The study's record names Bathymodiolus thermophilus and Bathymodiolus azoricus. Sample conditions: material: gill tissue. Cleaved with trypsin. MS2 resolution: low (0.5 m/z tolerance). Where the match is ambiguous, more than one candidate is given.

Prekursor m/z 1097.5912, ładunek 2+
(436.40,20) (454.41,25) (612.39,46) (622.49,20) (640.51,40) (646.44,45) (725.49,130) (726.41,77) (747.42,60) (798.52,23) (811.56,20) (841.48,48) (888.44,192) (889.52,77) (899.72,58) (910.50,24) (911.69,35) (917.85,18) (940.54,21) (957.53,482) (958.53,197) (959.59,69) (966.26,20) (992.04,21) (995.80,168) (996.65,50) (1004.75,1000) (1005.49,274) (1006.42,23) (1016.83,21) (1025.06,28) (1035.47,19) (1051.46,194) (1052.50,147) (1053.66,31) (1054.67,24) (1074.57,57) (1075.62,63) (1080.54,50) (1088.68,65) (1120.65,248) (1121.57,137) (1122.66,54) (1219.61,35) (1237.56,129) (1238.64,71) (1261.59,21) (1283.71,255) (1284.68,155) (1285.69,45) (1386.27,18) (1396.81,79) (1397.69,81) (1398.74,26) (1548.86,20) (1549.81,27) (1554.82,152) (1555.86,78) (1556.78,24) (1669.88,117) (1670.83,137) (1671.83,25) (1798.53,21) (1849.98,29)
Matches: {"SVPLKDGTLYYPITSNVGAAK": 0.99}
Theoretical neutral mass: 2193.1681 Da | Mass error: -0.1 ppm | Intensity explained: 67% | Bond coverage: 10 of 20 | Measured neutral mass: 2193.168 Da | Order not shown by the fragments: S1-V2, P3-L4, G7-T8, P12-I13, S15-K21
Fragment ions: a6 at 612.39 | b6-H2O at 622.49 | b6 at 640.51 | y7 at 646.44 | y8 at 747.42 | b8 at 798.52 | y17^2 at 899.72 | b9 at 911.69 | y10-NH3 at 940.54 | y10 at 957.53 | y10 M+1 at 958.53 | y19-H2O^2 at 995.80 | y19^2 at 1004.75 | b10 at 1074.57 | precursor-H2O^2 at 1088.68 | y11 at 1120.65 | y11 M+1 at 1121.57 | b11-H2O at 1219.61 | b11 at 1237.56 | b11 M+1 at 1238.64 | y12 at 1283.71 | y12 M+1 at 1284.68 | y13 at 1396.81 | y13 M+1 at 1397.69 | b14 at 1548.86 | y15 at 1554.82 | y15 M+1 at 1555.86 | y16 at 1669.88 | y16 M+1 at 1670.83